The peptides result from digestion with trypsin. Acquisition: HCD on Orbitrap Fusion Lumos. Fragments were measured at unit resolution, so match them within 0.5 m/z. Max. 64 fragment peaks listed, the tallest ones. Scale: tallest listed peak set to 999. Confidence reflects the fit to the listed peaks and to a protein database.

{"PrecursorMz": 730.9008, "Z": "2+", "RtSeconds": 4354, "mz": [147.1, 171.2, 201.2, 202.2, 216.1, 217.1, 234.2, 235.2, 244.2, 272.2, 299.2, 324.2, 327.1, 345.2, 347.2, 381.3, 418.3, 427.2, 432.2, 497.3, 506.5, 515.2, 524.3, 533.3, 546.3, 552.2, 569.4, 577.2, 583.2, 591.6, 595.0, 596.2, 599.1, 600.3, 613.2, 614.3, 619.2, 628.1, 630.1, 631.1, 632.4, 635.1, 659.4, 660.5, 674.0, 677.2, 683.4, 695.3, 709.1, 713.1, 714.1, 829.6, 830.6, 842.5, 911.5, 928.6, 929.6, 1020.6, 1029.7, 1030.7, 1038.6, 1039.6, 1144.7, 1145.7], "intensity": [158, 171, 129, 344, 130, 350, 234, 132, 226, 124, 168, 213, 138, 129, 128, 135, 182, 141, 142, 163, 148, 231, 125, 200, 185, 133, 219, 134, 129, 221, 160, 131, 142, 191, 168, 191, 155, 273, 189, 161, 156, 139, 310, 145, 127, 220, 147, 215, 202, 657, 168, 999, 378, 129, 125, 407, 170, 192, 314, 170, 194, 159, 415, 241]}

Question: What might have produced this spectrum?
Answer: STQDTVVALQALSK (prob. 99%)

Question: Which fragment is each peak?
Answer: y1 147.1 | b2-H2O 171.2 | y2 234.2 | b3-H2O 299.2 | y3 347.2 | y4 418.3 | b4 432.2 | b5-H2O 515.2 | b5 533.3 | y5 546.3 | b6-H2O 614.3 | b6 632.4 | y6 659.4 | y6 isotope 660.5 | y8 829.6 | y8 isotope 830.6 | y9 928.6 | y9 isotope 929.6 | y10 1029.7 | y10 isotope 1030.7 | y11 1144.7 | y11 isotope 1145.7

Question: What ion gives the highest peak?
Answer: m/z 829.6 is labelled y8, which refers to the last 8 residues (VALQALSK), charge 1+.

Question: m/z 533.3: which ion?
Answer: You are looking at b5 at m/z 533.3, which corresponds to the first 5 residues (STQDT), charge 1+.

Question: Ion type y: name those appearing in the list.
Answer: y1, y2, y3, y4, y5, y6, y8, y9, y10 and y11.

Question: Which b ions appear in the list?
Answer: b4, b5 and b6.